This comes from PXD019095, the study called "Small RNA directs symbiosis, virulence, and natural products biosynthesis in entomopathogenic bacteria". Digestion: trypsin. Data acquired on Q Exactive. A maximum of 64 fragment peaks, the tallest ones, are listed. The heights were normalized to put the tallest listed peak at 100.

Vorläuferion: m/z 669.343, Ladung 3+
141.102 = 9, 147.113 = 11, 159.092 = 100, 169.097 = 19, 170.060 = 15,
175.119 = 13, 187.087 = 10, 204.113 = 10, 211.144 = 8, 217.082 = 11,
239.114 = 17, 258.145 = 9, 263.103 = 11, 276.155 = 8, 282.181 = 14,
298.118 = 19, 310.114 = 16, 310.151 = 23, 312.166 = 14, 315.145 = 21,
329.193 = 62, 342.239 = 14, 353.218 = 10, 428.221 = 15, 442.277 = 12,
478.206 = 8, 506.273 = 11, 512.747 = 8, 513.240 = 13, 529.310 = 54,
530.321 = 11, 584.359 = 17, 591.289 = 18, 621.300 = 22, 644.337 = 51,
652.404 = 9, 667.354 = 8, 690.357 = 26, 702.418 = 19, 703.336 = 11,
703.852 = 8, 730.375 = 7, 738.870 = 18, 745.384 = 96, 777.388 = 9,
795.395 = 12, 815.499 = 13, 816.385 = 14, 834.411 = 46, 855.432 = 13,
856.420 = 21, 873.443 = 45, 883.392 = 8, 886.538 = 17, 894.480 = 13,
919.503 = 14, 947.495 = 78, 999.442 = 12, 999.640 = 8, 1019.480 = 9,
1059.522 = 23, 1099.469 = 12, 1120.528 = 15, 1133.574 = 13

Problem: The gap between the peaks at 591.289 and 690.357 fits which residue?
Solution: The gap equals 99.068 and corresponds to valine (V), which has a residue mass of 99.068.

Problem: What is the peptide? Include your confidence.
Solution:
1. GDHPALVSGIWQTDSLPGR - 99%

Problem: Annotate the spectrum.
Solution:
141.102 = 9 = internal-PA-CO, 147.113 = 11 = ?, 159.092 = 100 = W immonium, 169.097 = 19 = internal-PA, 170.060 = 15 = ?,
175.119 = 13 = y1, 187.087 = 10 = ?, 204.113 = 10 = ?, 211.144 = 8 = internal-LP, 217.082 = 11 = internal-TD,
239.114 = 17 = ?, 258.145 = 9 = internal-SGI, 263.103 = 11 = ?, 276.155 = 8 = ?, 282.181 = 14 = internal-PAL,
298.118 = 19 = ?, 310.114 = 16 = b3, 310.151 = 23 = ?, 312.166 = 14 = y3-NH3, 315.145 = 21 = internal-WQ,
329.193 = 62 = y3, 342.239 = 14 = ?, 353.218 = 10 = ?, 428.221 = 15 = y8-H2O 2+, 442.277 = 12 = y4,
478.206 = 8 = b5, 506.273 = 11 = ?, 512.747 = 8 = ?, 513.240 = 13 = ?, 529.310 = 54 = y5,
530.321 = 11 = y5 isotope, 584.359 = 17 = ?, 591.289 = 18 = b6, 621.300 = 22 = ?, 644.337 = 51 = y6,
652.404 = 9 = ?, 667.354 = 8 = ?, 690.357 = 26 = b7, 702.418 = 19 = ?, 703.336 = 11 = ?,
703.852 = 8 = ?, 730.375 = 7 = ?, 738.870 = 18 = ?, 745.384 = 96 = y7, 777.388 = 9 = b8,
795.395 = 12 = ?, 815.499 = 13 = ?, 816.385 = 14 = ?, 834.411 = 46 = b9, 855.432 = 13 = y8-H2O,
856.420 = 21 = y8-NH3, 873.443 = 45 = y8, 883.392 = 8 = ?, 886.538 = 17 = ?, 894.480 = 13 = ?,
919.503 = 14 = a10, 947.495 = 78 = b10, 999.442 = 12 = ?, 999.640 = 8 = ?, 1019.480 = 9 = ?,
1059.522 = 23 = y9, 1099.469 = 12 = ?, 1120.528 = 15 = ?, 1133.574 = 13 = b11

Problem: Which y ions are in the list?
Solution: y1, y3, y4, y5, y6, y7, y8 and y9.